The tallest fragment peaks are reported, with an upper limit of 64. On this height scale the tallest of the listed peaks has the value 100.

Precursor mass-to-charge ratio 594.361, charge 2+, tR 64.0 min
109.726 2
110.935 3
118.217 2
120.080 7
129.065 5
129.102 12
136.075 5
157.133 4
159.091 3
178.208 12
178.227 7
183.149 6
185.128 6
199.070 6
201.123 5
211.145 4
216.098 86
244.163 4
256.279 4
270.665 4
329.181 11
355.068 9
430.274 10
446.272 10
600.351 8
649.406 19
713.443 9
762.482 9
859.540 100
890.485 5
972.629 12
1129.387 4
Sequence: TNLPIFK(gg)LK
Confidence: strong, 90%
Other candidates: TNLPIFKLK(gg) [very weak, 10%]
These differ only in where the modification sits.
PTMs: a diglycine remnant of ubiquitin on K7
Theoretical neutral mass: 1186.7074 Da
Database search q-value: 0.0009
Observed mass: 1186.707 Da
Residues whose order the peaks leave open: T1-N2, F6-K9
Fragment annotation, assuming the first:
649.406: y4
762.482: y5
859.540: y6
430.274: y6^2
972.629: y7
216.098: b2
329.181: b3
129.102: y1-H2O
199.070: b2-NH3
183.149: int(LP-CO)
211.145: int(LP)
600.351: int(PIFK(gg))
120.080: imm. F

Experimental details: The sample was obtained from Homo sapiens. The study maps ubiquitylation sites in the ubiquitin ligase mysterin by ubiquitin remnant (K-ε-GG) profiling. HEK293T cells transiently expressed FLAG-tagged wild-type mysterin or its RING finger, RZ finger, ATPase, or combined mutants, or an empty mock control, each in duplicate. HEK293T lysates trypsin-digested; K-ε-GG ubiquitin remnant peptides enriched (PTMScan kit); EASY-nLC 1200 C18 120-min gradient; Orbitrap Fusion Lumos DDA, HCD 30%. The sample: strain: HEK293T; material: cells; genotype: mysterin wild type overexpression; extract: K-ε-GG ubiquitin remnant peptide enrichment. The enzyme used for digestion was trypsin. Fragmentation by HCD; spectra measured on Orbitrap Fusion Lumos.